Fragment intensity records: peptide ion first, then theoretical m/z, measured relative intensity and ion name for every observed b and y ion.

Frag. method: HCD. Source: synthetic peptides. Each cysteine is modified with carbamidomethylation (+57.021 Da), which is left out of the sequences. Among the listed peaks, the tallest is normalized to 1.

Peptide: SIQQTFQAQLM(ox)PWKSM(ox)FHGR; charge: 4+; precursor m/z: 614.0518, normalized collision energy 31
175.12 0.240 [y1]
201.12 0.543 [b2]
329.18 0.172 [b3]
332.16 0.036 [y5²⁺]
439.72 0.042 [y7²⁺]
516.27 0.053 [y4]
532.76 0.132 [y8²⁺]
540.93 0.145 [y13³⁺]
558.29 0.205 [b5]
581.28 1.000 [y9²⁺]
654.80 0.179 [y10²⁺]
705.36 0.054 [b6]
711.34 0.222 [y11²⁺]
750.34 0.178 [y6]
775.37 0.262 [y12²⁺]
810.89 0.333 [y13²⁺]
833.42 0.052 [b7]
874.92 0.130 [y14²⁺]
878.43 0.129 [y7]
904.45 0.069 [b8]
1161.56 0.079 [y9]

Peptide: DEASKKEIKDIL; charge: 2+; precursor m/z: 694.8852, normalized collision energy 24
132.10 0.006 [y1]
245.08 0.054 [b2]
245.19 0.042 [y2]
316.11 0.028 [b3]
360.21 0.012 [y3]
403.15 0.028 [b4]
488.31 0.057 [y4]
493.82 0.005 [y8²⁺]
515.28 0.123 [b9²⁺]
531.24 0.013 [b5]
537.33 0.029 [y9²⁺]
572.80 0.148 [b10²⁺]
601.39 0.030 [y5]
629.34 1.000 [b11²⁺]
637.37 0.120 [y11²⁺]
659.34 0.028 [b6]
730.43 0.027 [y6]
788.38 0.031 [b7]
858.53 0.043 [y7]
901.46 0.056 [b8]
986.62 0.013 [y8]
1029.56 0.040 [b9]
1073.66 0.020 [y9]
1144.58 0.029 [b10]

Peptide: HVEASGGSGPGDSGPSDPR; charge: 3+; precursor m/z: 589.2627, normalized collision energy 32
175.12 0.035 [y1]
237.13 0.082 [b2]
272.17 1.000 [y2]
286.15 0.034 [y5²⁺]
314.66 0.008 [y6²⁺]
319.65 0.008 [b7²⁺]
363.16 0.011 [b8²⁺]
366.18 0.025 [b3]
387.20 0.007 [y3]
391.68 0.010 [b9²⁺]
437.21 0.038 [b4]
440.20 0.007 [b10²⁺]
468.71 0.008 [b11²⁺]
474.23 0.013 [y4]
492.72 0.047 [y10²⁺]
521.23 0.013 [y11²⁺]
524.25 0.044 [b5]
526.23 0.006 [b12²⁺]
569.74 0.008 [b13²⁺]
571.28 0.104 [y5]
581.27 0.035 [b6]
598.25 0.005 [b14²⁺]
628.30 0.132 [y6]
638.29 0.064 [b7]
715.34 0.135 [y7]
725.32 0.085 [b8]
765.33 0.032 [y17²⁺]
782.34 0.199 [b9]
830.36 0.052 [y8]
887.39 0.064 [y9]
936.42 0.024 [b11]
984.44 0.041 [y10]
1041.46 0.005 [y11]
1051.44 0.020 [b12]
1138.48 0.011 [b13]
1195.50 0.013 [b14]

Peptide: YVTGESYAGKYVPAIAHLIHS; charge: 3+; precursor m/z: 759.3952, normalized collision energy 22
106.05 0.020 [y1]
235.14 0.514 [y4²⁺]
243.11 0.106 [y2]
263.14 0.409 [b2]
303.67 0.025 [y5²⁺]
339.19 0.023 [y6²⁺]
356.19 0.037 [y3]
364.19 0.064 [b3]
395.73 0.038 [y7²⁺]
469.28 0.038 [y4]
479.78 1.000 [y9²⁺]
528.75 0.067 [b10²⁺]
529.31 0.043 [y10²⁺]
550.25 0.061 [b5]
606.34 0.099 [y5]
610.29 0.362 [b11²⁺]
659.82 0.266 [b12²⁺]
677.37 0.120 [y6]
708.35 0.045 [b13²⁺]
738.92 0.088 [y14²⁺]
743.86 0.107 [b14²⁺]
790.46 0.081 [y7]
800.41 0.037 [b15²⁺]
820.45 0.111 [y15²⁺]
861.49 0.058 [y8]
863.97 0.172 [y16²⁺]
928.49 0.060 [y17²⁺]
957.00 0.216 [y18²⁺]
958.55 0.866 [y9]
961.00 0.080 [b18²⁺]
1007.52 0.953 [y19²⁺]
1017.54 0.162 [b19²⁺]
1056.50 0.096 [b10]
1057.06 0.062 [y20²⁺]
1219.56 0.144 [b11]
1318.63 0.224 [b12]

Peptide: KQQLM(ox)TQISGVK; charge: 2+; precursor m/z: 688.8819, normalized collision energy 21
147.11 0.210 [y1]
246.18 0.030 [y2]
257.16 0.103 [b2]
303.20 0.102 [y3]
385.22 0.058 [b3]
390.23 0.179 [y4]
496.78 0.042 [y9²⁺]
498.30 0.063 [b4]
503.32 0.068 [y5]
537.78 0.020 [b9²⁺]
566.29 0.064 [b10²⁺]
615.83 0.460 [b11²⁺]
624.83 1.000 [y11²⁺]
631.38 0.041 [y6]
645.34 0.055 [b5]
732.43 0.117 [y7]
874.45 0.059 [b7]
879.46 0.094 [y8]
987.53 0.089 [b8]
992.54 0.125 [y9]
1074.56 0.041 [b9]
1120.60 0.232 [y10]
1131.58 0.058 [b10]
1230.65 0.125 [b11]
1248.66 0.129 [y11]

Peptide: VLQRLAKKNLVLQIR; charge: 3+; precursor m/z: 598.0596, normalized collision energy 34
175.12 0.548 [y1]
213.16 0.140 [b2]
288.20 0.063 [y2]
341.22 0.058 [b3]
341.22 0.058 [b6²⁺]
416.26 0.215 [y3]
469.32 0.453 [b8²⁺]
492.32 0.270 [y8²⁺]
497.32 0.102 [b4]
526.34 0.360 [b9²⁺]
529.35 0.966 [y4]
582.88 0.463 [b10²⁺]
610.40 0.076 [b5]
628.41 1.000 [y5]
632.42 0.234 [b11²⁺]
681.44 0.296 [b6]
741.50 0.711 [y6]
752.99 0.051 [b13²⁺]
790.51 0.305 [y13²⁺]
809.53 0.754 [b14²⁺]
809.54 0.754 [b7]
847.05 0.234 [y14²⁺]
855.54 0.997 [y7]
937.63 0.154 [b8]
983.64 0.104 [y8]

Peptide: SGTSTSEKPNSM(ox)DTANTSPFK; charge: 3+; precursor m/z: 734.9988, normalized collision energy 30
145.06 0.362 [b2]
147.11 0.208 [y1]
246.11 0.665 [b3]
294.18 0.156 [y2]
333.14 0.143 [b4]
391.23 1.000 [y3]
433.22 0.033 [y8²⁺]
434.19 0.037 [b5]
478.27 0.314 [y4]
579.31 0.194 [y5]
607.77 0.050 [y11²⁺]
693.36 0.456 [y6]
713.32 0.506 [y13²⁺]
720.30 0.036 [b14²⁺]
764.39 0.469 [y7]
777.37 0.419 [y14²⁺]
778.36 0.265 [b8]
841.89 0.232 [y15²⁺]
865.44 0.351 [y8]
885.40 0.858 [y16²⁺]
935.93 0.820 [y17²⁺]
979.44 0.689 [y18²⁺]
980.47 0.822 [y9]
989.45 0.052 [b10]
1029.97 0.091 [y19²⁺]
1058.48 0.093 [y20²⁺]
1076.49 0.063 [b11]
1127.50 0.074 [y10]
1214.54 0.079 [y11]
1425.63 0.482 [y13]

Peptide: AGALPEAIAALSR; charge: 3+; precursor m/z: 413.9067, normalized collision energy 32
129.07 0.069 [b2]
175.12 0.031 [y1]
200.10 0.177 [b3]
262.15 0.035 [y2]
313.19 0.113 [b4]
375.24 0.396 [y3]
410.24 0.041 [b5]
446.27 0.626 [y4]
464.27 0.049 [y9²⁺]
517.31 1.000 [y5]
539.28 0.158 [b6]
610.32 0.279 [b7]
630.39 0.103 [y6]
701.43 0.153 [y7]
723.40 0.036 [b8]
830.47 0.049 [y8]
927.53 0.054 [y9]

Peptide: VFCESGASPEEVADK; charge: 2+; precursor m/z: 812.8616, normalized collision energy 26
147.11 0.049 [y1]
247.14 0.274 [b2]
262.14 0.120 [y2]
333.18 0.306 [y3]
407.17 0.391 [b3]
432.25 0.146 [y4]
536.22 0.119 [b4]
561.29 0.071 [y5]
623.25 0.070 [b5]
680.27 0.037 [b6]
689.79 0.544 [y13²⁺]
751.31 0.103 [b7]
763.33 0.139 [y14²⁺]
787.38 0.635 [y7]
838.34 0.078 [b8]
874.42 0.685 [y8]
945.45 0.242 [y9]
1002.47 0.664 [y10]
1089.51 1.000 [y11]
1193.48 0.044 [b11]
1218.55 0.535 [y12]
1292.55 0.039 [b12]
1363.58 0.022 [b13]
1378.58 0.362 [y13]
1525.65 0.022 [y14]

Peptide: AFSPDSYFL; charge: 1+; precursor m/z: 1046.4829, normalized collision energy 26
219.11 0.027 [b2]
279.17 0.053 [y2]
306.14 0.077 [b3]
518.22 0.047 [b5]
529.27 0.024 [y4]
605.26 0.126 [b6]
741.35 1.000 [y6]
768.32 0.505 [b7]
828.38 0.392 [y7]
915.39 0.312 [b8]

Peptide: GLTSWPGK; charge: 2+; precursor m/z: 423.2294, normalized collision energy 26
147.11 0.096 [y1]
171.11 0.270 [b2]
204.13 0.091 [y2]
244.14 0.012 [y4²⁺]
272.16 0.076 [b3]
287.65 0.006 [y5²⁺]
301.19 1.000 [y3]
338.18 0.073 [y6²⁺]
487.27 0.290 [y4]
574.30 0.300 [y5]
675.35 0.951 [y6]